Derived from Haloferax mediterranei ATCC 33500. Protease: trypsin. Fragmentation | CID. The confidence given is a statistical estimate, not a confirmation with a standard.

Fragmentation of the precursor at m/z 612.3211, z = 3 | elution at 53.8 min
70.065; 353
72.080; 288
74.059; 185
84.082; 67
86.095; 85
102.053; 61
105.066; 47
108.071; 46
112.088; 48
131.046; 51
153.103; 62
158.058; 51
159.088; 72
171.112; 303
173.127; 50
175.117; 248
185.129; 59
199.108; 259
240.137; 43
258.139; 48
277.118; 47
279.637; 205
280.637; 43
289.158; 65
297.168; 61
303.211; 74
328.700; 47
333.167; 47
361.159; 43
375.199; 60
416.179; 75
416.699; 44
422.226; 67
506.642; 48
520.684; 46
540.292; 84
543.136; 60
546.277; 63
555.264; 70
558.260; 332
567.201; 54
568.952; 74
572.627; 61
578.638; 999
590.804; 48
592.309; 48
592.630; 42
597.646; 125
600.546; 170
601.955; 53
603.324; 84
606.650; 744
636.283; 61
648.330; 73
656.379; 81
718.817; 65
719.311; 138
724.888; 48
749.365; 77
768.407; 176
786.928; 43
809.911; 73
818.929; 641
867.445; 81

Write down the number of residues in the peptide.
15 residues in total.

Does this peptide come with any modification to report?
Negative.

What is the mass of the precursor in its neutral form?
In daltons, 1833.941, from (m/z − 1.00728) × 3.

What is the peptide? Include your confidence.
TPTSIRPFWTSEEKR - very strong, 99%

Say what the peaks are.
578.638: y14(3+) | 606.650: parent-17(3+) | 818.929: y13(2+) | 70.065: immonium P | 171.112: a2 | 199.108: b2 | 175.117: y1 | 74.059: a1 | 768.407: y12(2+) | 86.095: immonium L/I | 867.445: y14(2+) | 656.379: b6 | 749.365: y6 | 303.211: y2 | 648.330: y5 | 809.911: y13-18(2+) | 84.082: immonium K-17 | 375.199: y6(2+) | 112.088: immonium R-17 | 724.888: y11(2+)